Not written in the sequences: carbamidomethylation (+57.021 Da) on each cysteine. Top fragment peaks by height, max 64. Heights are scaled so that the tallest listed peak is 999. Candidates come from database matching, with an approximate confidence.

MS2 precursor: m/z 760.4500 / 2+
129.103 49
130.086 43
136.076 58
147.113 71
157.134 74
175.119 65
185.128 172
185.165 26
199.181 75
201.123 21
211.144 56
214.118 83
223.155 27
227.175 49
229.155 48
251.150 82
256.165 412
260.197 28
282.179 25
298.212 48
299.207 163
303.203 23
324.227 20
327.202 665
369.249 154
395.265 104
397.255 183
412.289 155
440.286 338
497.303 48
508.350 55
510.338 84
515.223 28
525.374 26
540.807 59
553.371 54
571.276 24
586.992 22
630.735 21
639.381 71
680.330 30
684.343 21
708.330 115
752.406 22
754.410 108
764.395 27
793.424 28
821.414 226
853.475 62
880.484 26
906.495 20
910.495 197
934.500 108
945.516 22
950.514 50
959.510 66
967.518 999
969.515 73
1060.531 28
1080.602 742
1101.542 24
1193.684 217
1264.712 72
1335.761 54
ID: LAAAILGGVDQ[+0.9840]IHIK (0.99)
Modifications: deamidation on Q11
Elemental formula: C69H118N18O20
Monoisotopic mass: 1518.8770 Da
Precursor mass error: +5.6 ppm
Explained intensity: 79%
Bond coverage: 13 of 14
Residues whose order the peaks leave open: L1-A2
Annotated peaks:
- 129.103: y1-H2O
- 130.086: y1-NH3
- 147.113: y1
- 157.134: a2
- 185.128: b2
- 199.181: int IL-CO
- 214.118: int AAA
- 223.155: int IH-CO
- 227.175: int IL
- 251.150: int IH
- 256.165: b3
- 260.197: y2
- 298.212: int AIL
- 299.207: a4
- 327.202: b4
- 369.249: int AAIL
- 397.255: y3
- 412.289: a5
- 440.286: b5
- 510.338: y4
- 525.374: a6
- 540.807: y10²⁺
- 553.371: b6
- 639.381: y5
- 754.410: y6
- 853.475: y7
- 910.495: y8
- 967.518: y9
- 1080.602: y10
- 1193.684: y11
- 1264.712: y12
- 1335.761: y13

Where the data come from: The biological source of the sample is Homo sapiens. Conditions of this sample: run type: fraction series; strain: HEK293; material: cells; fraction: 15. The proteins were cleaved with trypsin. The data were collected using HCD fragmentation.